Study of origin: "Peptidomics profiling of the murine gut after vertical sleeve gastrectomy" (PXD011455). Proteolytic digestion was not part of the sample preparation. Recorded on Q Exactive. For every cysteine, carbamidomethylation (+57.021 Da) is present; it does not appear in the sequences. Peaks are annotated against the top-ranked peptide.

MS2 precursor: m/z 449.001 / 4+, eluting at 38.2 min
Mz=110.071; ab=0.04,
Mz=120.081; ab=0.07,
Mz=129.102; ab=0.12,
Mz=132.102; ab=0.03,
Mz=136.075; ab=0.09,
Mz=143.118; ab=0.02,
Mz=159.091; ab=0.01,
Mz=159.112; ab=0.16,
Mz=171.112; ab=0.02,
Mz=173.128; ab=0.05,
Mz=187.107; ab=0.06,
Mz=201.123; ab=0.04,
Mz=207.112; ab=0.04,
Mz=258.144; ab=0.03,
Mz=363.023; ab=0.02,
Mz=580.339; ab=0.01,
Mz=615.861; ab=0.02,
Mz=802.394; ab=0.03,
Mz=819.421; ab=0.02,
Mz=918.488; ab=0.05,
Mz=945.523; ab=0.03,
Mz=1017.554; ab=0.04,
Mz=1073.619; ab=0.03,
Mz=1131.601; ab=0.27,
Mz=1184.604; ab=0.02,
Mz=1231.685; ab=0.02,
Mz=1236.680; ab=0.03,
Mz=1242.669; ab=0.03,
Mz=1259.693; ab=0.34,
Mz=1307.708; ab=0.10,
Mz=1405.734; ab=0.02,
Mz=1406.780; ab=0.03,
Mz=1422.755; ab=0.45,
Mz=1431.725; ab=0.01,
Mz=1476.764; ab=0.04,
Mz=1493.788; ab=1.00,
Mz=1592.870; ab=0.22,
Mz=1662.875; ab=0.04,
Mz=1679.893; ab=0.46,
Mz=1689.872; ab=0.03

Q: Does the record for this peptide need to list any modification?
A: The answer is no.

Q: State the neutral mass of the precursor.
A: Using (m/z − 1.00728) × 4, the mass is 1791.975 Da.

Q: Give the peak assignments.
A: y7 = 819.42; y8 +V = 918.49; y9 +V = 1017.55; y10 +N = 1131.60; y11 +K = 1259.69; y12 +Y = 1422.76; y13 +A = 1493.79; y14 +V = 1592.87; y15 +S = 1679.89; b2 +LS = 201.12; y7-NH3 = 802.39; y11-NH3 = 1242.67; y12-NH3 = 1405.73; y13-NH3 = 1476.76; y15-NH3 = 1662.88; a2 = 173.13; int(VA-CO) = 143.12; int(SV-CO) = 159.11; int(VA) = 171.11; int(SV) = 187.11; int(SVA) = 258.14; imm(Y) = 136.08; imm(W) = 159.09

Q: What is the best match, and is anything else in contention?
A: LSVAYKNVVGARRSSW
Estimated probability: 0.99
Next best: -

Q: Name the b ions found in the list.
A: b2.

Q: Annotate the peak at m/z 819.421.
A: The peak at m/z 819.421 is the ion y7, which here means the last 7 residues (GARRSSW), charge 1+.

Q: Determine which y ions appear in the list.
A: y7, y8, y9, y10, y11, y12, y13, y14 and y15.